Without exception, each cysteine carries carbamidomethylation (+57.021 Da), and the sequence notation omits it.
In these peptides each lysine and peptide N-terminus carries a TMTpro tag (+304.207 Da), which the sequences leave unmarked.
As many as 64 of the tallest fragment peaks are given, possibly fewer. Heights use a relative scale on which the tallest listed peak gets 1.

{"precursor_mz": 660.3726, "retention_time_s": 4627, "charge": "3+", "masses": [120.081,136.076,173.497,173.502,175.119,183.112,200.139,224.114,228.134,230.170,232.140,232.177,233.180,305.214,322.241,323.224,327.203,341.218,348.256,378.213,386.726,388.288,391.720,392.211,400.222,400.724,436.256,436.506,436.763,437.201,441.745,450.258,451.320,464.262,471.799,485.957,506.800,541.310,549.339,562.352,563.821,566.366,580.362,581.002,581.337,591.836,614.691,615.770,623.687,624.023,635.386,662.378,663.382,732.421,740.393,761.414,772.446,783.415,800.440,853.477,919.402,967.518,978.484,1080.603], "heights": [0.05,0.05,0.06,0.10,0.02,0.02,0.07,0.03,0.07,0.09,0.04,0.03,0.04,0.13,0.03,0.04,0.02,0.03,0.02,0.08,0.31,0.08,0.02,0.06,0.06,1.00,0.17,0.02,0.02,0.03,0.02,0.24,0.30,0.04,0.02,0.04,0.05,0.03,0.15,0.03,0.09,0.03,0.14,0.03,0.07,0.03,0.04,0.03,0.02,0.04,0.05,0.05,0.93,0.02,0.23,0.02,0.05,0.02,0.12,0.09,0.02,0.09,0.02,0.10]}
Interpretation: MLNHVLNICEK (confidence 0.99)
Elemental formula: C74[13C]14H149N19[15N]4O23S2
Calculated mass: 1978.0989 Da
Precursor error: -1.5 ppm
Share of listed intensity explained: 73%
Cleavages seen: 10 of 10
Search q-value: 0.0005
Taxon: Rattus norvegicus
Neutral mass: 1978.096 Da
Fragment assignments: 200.139 -> internal-LN-CO, 228.134 -> internal-LN, 305.214 -> intact tag, 327.203 -> internal-VLN, 341.218 -> internal-LNI, 391.720 -> b(4)-H2O²⁺, 392.211 -> b(4)-NH3²⁺, 400.724 -> b(4)²⁺, 436.256 -> b(1), 441.745 -> b(5)-NH3²⁺, 450.258 -> b(5)²⁺, 451.320 -> y(1), 464.262 -> internal-LNHV, 506.800 -> b(6)²⁺, 549.339 -> b(2), 562.352 -> y(2)-H2O, 563.821 -> b(7)²⁺, 580.362 -> y(2), 581.337 -> y(7)-H2O²⁺, 635.386 -> a(3), 663.382 -> b(3), 740.393 -> y(3), 772.446 -> a(4), 783.415 -> b(4)-NH3, 800.440 -> b(4), 853.477 -> y(4), 967.518 -> y(5), 1080.603 -> y(6)

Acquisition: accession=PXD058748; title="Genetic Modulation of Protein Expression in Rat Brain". The sample under study is from Rattus norvegicus. Recorded for this sample: material: whole brain. The peptides result from digestion with trypsin. The instrument in this experiment was Orbitrap Fusion; ions were fragmented by HCD.